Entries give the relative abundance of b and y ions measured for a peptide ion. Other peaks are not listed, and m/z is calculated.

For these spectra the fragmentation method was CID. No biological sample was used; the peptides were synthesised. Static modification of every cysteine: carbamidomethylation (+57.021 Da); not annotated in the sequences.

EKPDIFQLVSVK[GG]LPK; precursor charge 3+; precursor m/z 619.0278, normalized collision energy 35
- 244.166|16 <y2>
- 258.145|3 <b2>
- 300.197|2 <y4++>
- 349.732|4 <y5++>
- 355.198|1 <b3>
- 357.250|18 <y3>
- 393.248|8 <y6++>
- 429.721|7 <b7++>
- 442.782|12 <y7++>
- 470.225|5 <b4>
- 486.263|17 <b8++>
- 499.324|6 <y8++>
- 535.798|10 <b9++>
- 563.353|7 <y9++>
- 579.314|7 <b10++>
- 583.309|9 <b5>
- 599.388|51 <y4>
- 628.848|2 <b11++>
- 636.887|4 <y10++>
- 693.429|3 <y11++>
- 698.456|22 <y5>
- 730.377|6 <b6>
- 749.917|12 <b12++>
- 750.943|15 <y12++>
- 785.488|100 <y6>
- 799.469|51 <y13++>
- 806.459|32 <b13++>
- 854.985|5 <b14++>
- 858.436|7 <b7>
- 863.517|5 <y14++>
- 884.556|20 <y7>
- 971.520|13 <b8>
- 997.640|5 <y8>
- 1070.588|4 <b9>
- 1256.688|2 <b11>

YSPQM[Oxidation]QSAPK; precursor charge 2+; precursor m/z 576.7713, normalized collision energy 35
- 244.166|6 <y2>
- 251.103|3 <b2>
- 315.203|2 <y3>
- 402.235|1 <y4>
- 451.724|100 <y8++>
- 495.240|4 <y9++>
- 530.293|1 <y5>
- 677.329|2 <y6>
- 838.340|1 <b7>
- 902.440|10 <y8>
- 909.377|6 <b8>

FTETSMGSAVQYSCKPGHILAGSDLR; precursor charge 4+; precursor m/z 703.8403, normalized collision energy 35
- 249.123|25 <b2>
- 288.203|83 <y2>
- 479.214|17 <b4>
- 547.283|25 <y5>
- 558.619|8 <y15+++>
- 566.246|8 <b5>
- 601.305|8 <y16+++>
- 618.321|33 <y6>
- 632.362|8 <y12++>
- 634.328|25 <y17+++>
- 658.007|25 <y18+++>
- 687.018|50 <y19+++>
- 731.405|42 <y7>
- 732.347|25 <b20+++>
- 755.893|50 <y14++>
- 837.425|100 <y15++>
- 842.386|75 <b24+++>
- 844.489|25 <y8>
- 889.095|33 <y25+++>
- 901.454|42 <y16++>
- 916.403|17 <b17++>
- 950.989|8 <y17++>
- 981.548|8 <y9>
- 1139.504|50 <b11>

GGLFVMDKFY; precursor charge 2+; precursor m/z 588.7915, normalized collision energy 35
- 182.081|25 <y1>
- 228.134|11 <b3>
- 329.150|37 <y2>
- 375.203|28 <b4>
- 401.694|3 <y6++>
- 424.720|2 <b8++>
- 457.245|13 <y3>
- 474.271|55 <b5>
- 475.228|20 <y7++>
- 498.255|16 <b9++>
- 531.770|9 <y8++>
- 560.281|8 <y9++>
- 572.271|36 <y4>
- 605.312|16 <b6>
- 703.312|99 <y5>
- 720.339|14 <b7>
- 802.380|58 <y6>
- 848.433|40 <b8>
- 949.449|22 <y7>
- 995.502|100 <b9>

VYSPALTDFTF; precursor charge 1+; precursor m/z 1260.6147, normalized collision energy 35
- 447.224|2 <b4>
- 518.261|2 <b5>
- 630.277|3 <y5>
- 631.345|17 <b6>
- 732.393|19 <b7>
- 743.361|12 <y6>
- 814.398|3 <y7>
- 847.420|17 <b8>
- 911.451|100 <y8>
- 994.488|61 <b9>
- 998.483|63 <y9>
- 1095.536|55 <b10>
- 1161.546|1 <y10>